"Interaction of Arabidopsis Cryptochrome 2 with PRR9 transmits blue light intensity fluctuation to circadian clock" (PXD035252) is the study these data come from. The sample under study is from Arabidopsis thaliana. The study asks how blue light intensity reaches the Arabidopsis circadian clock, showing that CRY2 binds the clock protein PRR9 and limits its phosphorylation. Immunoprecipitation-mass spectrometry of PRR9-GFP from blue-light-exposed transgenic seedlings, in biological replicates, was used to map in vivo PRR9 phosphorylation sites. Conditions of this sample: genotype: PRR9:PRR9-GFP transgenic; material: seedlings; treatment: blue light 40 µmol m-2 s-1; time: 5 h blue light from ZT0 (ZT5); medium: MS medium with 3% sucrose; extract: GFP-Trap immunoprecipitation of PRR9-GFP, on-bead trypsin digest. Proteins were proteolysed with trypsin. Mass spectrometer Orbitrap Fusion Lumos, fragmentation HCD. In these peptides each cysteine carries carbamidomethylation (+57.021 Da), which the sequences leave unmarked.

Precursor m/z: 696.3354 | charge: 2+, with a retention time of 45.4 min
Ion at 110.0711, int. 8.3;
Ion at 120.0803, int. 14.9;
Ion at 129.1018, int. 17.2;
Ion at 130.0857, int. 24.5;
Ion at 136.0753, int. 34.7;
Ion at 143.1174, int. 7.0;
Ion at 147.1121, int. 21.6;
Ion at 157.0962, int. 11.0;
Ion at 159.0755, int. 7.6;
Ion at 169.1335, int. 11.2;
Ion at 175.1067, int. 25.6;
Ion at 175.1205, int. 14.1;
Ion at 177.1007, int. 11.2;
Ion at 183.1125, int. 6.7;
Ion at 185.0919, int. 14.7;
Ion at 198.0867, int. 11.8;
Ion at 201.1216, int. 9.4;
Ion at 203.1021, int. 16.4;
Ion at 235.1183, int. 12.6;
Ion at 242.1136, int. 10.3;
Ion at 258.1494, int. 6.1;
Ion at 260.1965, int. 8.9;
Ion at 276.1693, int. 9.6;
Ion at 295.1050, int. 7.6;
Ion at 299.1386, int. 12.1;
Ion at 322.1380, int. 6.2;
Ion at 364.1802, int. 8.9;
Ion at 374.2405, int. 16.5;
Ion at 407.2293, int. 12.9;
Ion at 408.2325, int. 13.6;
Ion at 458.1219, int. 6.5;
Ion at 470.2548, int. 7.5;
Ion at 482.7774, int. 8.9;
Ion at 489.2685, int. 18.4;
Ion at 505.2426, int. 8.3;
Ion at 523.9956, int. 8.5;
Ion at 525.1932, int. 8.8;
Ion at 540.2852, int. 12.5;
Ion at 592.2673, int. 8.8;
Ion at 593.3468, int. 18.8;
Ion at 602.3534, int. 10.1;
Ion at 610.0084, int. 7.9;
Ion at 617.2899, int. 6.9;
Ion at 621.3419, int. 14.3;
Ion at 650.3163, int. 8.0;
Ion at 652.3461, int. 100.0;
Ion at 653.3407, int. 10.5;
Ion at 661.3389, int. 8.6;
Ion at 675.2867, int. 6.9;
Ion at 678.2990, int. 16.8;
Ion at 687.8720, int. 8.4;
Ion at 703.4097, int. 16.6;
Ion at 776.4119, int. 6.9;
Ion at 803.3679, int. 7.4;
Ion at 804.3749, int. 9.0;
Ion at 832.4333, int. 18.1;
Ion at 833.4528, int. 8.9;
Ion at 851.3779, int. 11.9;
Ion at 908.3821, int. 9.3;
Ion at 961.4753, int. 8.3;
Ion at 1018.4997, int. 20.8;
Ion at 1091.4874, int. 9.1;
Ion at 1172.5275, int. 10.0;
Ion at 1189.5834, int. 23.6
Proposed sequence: TTGNGEETLDNLK 99%
Error: -1.0 ppm; Bond coverage: 10 of 12; Precursor neutral mass: 1390.656 Da; Order taken from the database: G3-N4
Ions assigned:
* 147.1121 = y1
* 260.1965 = y2
* 374.2405 = y3
* 489.2685 = y4
* 602.3534 = y5
* 703.4097 = y6
* 832.4333 = y7
* 961.4753 = y8
* 1018.4997 = y9
* 1189.5834 = y11
* 203.1021 = b2
* 129.1018 = y1-H2O
* 130.0857 = y1-NH3
* 1172.5275 = y11-NH3
* 185.0919 = b2-H2O
* 242.1136 = b3-H2O
* 175.1067 = a2